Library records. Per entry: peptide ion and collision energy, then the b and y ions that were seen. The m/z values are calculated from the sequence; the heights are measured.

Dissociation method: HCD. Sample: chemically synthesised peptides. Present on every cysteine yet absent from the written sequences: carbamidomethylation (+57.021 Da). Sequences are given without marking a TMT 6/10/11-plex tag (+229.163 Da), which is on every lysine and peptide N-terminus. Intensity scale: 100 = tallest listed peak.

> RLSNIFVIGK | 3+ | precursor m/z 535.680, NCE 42
193.639; 4 (b1^2) / 293.697; 3 (b3^2) / 350.719; 50 (b4^2) / 376.276; 16 (y1) / 386.271; 3 (b1) / 407.261; 34 (b5^2) / 433.297; 100 (y2) / 480.795; 50 (b6^2) / 530.329; 13 (b7^2) / 546.381; 73 (y3) /
586.387; 2 (b3) / 586.871; 2 (b8^2) / 645.450; 29 (y4) / 700.430; 27 (b4) / 792.518; 9 (y5) / 813.514; 17 (b5) / 960.583; 14 (b6) / 1059.651; 5 (b7)

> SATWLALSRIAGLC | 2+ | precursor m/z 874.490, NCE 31
179.048; 25 (y1) / 292.133; 9 (y2) / 317.202; 25 (b1) / 349.154; 8 (y3) / 388.239; 27 (b2) / 420.191; 8 (y4) / 489.287; 34 (b3) / 533.275; 3 (y5) / 608.356; 20 (b9^2) / 664.898; 13 (b10^2) /
675.366; 27 (b4) / 689.376; 6 (y6) / 700.417; 27 (b11^2) / 728.927; 26 (b12^2) / 776.408; 17 (y7) / 785.469; 100 (b13^2) / 788.450; 31 (b5) / 859.488; 39 (b6) / 889.492; 14 (y8) / 960.530; 30 (y9) /
972.572; 13 (b7) / 1059.604; 5 (b8) / 1073.614; 20 (y10) / 1259.693; 13 (y11) / 1328.789; 2 (b10) / 1360.741; 11 (y12) / 1399.826; 3 (b11) / 1431.778; 8 (y13)

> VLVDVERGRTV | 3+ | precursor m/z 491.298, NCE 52
118.086; 4 (y1) / 219.134; 8 (y2) / 294.682; 3 (y5^2) / 329.239; 100 (b1) / 359.204; 18 (y6^2) / 375.235; 2 (y3) / 408.738; 3 (y7^2) / 432.257; 9 (y4) / 442.323; 55 (b2) / 541.391; 8 (b3) /
572.328; 2 (y10^2) / 656.418; 17 (b4)

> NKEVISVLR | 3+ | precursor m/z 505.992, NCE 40
175.119; 100 (y1) / 288.203; 6 (y2) / 344.213; 10 (b1) / 351.239; 12 (b2^2) / 387.271; 4 (y3) / 415.760; 63 (b3^2) / 465.295; 66 (b4^2) / 474.303; 15 (y4) / 521.837; 51 (b5^2) / 565.353; 98 (b6^2) /
586.882; 6 (y8^2) / 587.388; 23 (y5) / 614.887; 16 (b7^2) / 686.456; 19 (y6) / 815.499; 13 (y7) / 830.514; 4 (b3) / 929.582; 4 (b4) / 1042.666; 3 (b5) / 1129.698; 9 (b6)

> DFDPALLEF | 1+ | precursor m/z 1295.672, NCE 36
345.197; 21 (b1) / 492.266; 11 (b2) / 607.292; 100 (b3) / 704.345; 11 (b4) / 775.382; 27 (b5) / 888.466; 12 (b6) / 1001.551; 3 (b7) / 1130.593; 1 (b8)

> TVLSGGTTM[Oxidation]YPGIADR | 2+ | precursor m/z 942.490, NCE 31
175.119; 100 (y1) / 290.146; 6 (y2) / 331.218; 73 (b1) / 361.183; 12 (y3) / 430.286; 90 (b2) / 474.267; 3 (y4) / 531.289; 4 (y5) / 543.370; 70 (b3) / 628.341; 37 (y6) / 630.402; 33 (b4) /
687.424; 11 (b5) / 744.445; 7 (b6) / 791.405; 11 (y7) / 845.493; 8 (b7) / 938.440; 2 (y8) / 946.541; 9 (b8) / 1039.488; 2 (y9) / 1093.576; 6 (b9) / 1197.557; 2 (y11) / 1254.578; 4 (y12) /
1256.639; 5 (b10) / 1341.610; 4 (y13) / 1454.694; 2 (y14)

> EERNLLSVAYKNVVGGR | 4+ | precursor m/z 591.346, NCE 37
175.119; 33 (y1) / 322.682; 33 (b3^2) / 359.213; 33 (b1) / 379.703; 33 (b4^2) / 388.230; 17 (y4) / 436.245; 17 (b5^2) / 492.787; 17 (b6^2) / 536.303; 17 (b7^2) / 561.335; 33 (y8^2) / 585.838; 17 (b8^2) /
588.014; 33 (b11^3) / 596.854; 67 (y9^2) / 601.342; 17 (y6) / 621.356; 33 (b9^2) / 625.709; 33 (y15^3) / 626.028; 83 (b12^3) / 646.388; 33 (y10^2) / 659.051; 50 (b13^3) / 668.723; 50 (y16^3) / 689.904; 100 (y11^2) /
692.074; 17 (b14^3) / 730.088; 33 (b16^3) / 746.446; 50 (y12^2)

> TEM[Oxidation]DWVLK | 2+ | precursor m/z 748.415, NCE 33
331.218; 17 (b1) / 376.276; 67 (y1) / 460.260; 33 (b2) / 489.360; 50 (y2) / 588.428; 33 (y3) / 722.323; 33 (b4) / 774.508; 100 (y4) / 889.534; 17 (y5)

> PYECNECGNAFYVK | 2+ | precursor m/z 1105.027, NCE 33
376.276; 100 (y1) / 475.344; 48 (y2) / 490.286; 21 (b2) / 619.329; 35 (b3) / 638.407; 44 (y3) / 779.360; 13 (b4) / 785.476; 26 (y4) / 856.513; 16 (y5) / 893.402; 18 (b5) / 970.556; 7 (y6) /
1022.445; 26 (b6) / 1027.577; 12 (y7) / 1182.476; 11 (b7) / 1187.608; 15 (y8) / 1353.540; 11 (b9) / 1424.577; 16 (b10) / 1571.646; 15 (b11) / 1590.724; 10 (y11) / 1734.709; 9 (b12)

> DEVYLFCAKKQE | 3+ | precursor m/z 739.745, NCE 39
148.060; 3 (y1) / 345.197; 70 (b1) / 474.240; 100 (b2) / 495.821; 5 (y4^2) / 531.340; 7 (y5^2) / 573.308; 73 (b3) / 611.355; 7 (y6^2) / 633.377; 24 (y3) / 684.889; 10 (y7^2) / 736.371; 65 (b4) /
741.431; 7 (y8^2) / 792.928; 4 (b9^2) / 822.963; 7 (y9^2) / 849.456; 36 (b5) / 872.497; 3 (y10^2) / 937.018; 2 (y11^2) / 990.635; 5 (y4) / 996.524; 13 (b6) / 1061.672; 6 (y5) / 1156.555; 4 (b7) /
1221.703; 7 (y6) / 1227.592; 4 (b8) / 1368.771; 5 (y7)

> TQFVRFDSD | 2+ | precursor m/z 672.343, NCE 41
134.045; 6 (y1) / 221.077; 15 (y2) / 331.218; 19 (b1) / 431.261; 21 (b5^2) / 459.276; 70 (b2) / 504.795; 3 (b6^2) / 562.309; 61 (b7^2) / 605.825; 4 (b8^2) / 606.345; 100 (b3) / 639.273; 8 (y5) /
705.413; 33 (b4) / 738.342; 7 (y6) / 885.410; 12 (y7) / 1013.469; 14 (y8)